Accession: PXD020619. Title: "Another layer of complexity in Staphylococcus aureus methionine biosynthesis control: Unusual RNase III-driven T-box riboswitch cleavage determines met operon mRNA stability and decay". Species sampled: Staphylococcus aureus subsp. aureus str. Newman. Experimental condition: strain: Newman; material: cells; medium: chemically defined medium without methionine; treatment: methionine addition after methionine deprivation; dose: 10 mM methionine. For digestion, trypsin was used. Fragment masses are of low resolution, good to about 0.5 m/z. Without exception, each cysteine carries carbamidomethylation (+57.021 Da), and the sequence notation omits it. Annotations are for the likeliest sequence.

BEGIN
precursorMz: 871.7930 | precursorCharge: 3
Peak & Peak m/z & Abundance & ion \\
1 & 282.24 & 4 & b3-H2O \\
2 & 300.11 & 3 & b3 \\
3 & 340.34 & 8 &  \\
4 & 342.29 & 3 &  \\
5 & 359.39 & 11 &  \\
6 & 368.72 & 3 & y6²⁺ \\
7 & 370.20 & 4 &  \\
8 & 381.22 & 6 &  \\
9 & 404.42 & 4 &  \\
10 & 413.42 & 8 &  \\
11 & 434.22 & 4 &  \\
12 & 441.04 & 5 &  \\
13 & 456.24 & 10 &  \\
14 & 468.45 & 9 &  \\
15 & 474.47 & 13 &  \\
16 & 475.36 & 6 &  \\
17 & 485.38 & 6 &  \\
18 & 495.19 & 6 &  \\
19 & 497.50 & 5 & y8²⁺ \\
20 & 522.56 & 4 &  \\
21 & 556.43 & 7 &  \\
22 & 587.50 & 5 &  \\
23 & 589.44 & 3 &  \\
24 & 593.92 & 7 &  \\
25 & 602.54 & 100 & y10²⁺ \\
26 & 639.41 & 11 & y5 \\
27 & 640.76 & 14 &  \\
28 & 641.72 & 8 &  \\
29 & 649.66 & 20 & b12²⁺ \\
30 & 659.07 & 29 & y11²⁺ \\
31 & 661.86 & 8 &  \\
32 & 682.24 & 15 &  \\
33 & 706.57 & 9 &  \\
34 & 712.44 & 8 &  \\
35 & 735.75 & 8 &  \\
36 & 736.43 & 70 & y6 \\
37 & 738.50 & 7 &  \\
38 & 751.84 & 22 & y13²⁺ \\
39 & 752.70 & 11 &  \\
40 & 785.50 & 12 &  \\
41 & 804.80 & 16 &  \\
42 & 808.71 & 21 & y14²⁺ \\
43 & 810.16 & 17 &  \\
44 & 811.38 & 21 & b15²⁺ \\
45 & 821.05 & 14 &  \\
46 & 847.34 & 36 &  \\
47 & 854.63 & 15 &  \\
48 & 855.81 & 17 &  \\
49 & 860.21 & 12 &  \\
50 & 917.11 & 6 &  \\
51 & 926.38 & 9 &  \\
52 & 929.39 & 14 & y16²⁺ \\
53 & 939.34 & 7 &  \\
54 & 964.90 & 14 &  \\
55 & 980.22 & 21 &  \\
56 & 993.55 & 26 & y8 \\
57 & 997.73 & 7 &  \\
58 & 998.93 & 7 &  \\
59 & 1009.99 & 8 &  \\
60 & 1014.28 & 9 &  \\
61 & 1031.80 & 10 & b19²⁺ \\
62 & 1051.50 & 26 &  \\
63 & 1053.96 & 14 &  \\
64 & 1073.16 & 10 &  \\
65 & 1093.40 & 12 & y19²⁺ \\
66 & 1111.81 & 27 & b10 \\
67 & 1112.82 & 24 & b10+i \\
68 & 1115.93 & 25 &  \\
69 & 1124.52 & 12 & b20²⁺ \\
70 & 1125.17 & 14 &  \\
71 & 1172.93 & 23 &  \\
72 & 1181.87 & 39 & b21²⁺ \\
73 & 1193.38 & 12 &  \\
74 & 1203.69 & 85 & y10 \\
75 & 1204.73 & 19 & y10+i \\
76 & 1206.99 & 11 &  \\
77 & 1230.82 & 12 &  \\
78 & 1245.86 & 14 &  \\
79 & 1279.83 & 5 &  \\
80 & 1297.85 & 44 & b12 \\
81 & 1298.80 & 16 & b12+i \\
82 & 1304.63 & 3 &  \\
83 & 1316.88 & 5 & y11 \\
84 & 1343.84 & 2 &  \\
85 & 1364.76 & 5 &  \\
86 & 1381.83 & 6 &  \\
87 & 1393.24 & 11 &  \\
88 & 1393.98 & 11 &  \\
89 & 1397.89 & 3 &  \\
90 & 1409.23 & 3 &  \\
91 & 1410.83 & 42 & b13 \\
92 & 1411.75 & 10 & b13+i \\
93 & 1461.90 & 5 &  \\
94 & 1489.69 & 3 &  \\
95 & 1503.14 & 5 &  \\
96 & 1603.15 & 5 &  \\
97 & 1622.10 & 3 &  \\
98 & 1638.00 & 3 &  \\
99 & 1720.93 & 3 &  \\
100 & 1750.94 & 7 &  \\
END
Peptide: LADELNTQLLGELPLEQPSWNPK[Label:13C(6)15N(2)]
Posterior probability: 90%
Molecular formula: C111[13C]6H185N27[15N]2O38
Calculated monoisotopic mass: 2612.3577 Da
Precursor mass error: -0.2 ppm
Intensity explained: 50%
Bond coverage: 13 of 22
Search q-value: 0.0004
Protein's organism: Staphylococcus aureus
Neutral mass: 2612.357 Da
Stretches of unproven order: L1-D3, L5-T7, Q8-L9, G11-E12, P14-L15, E16-Q17, P22-K23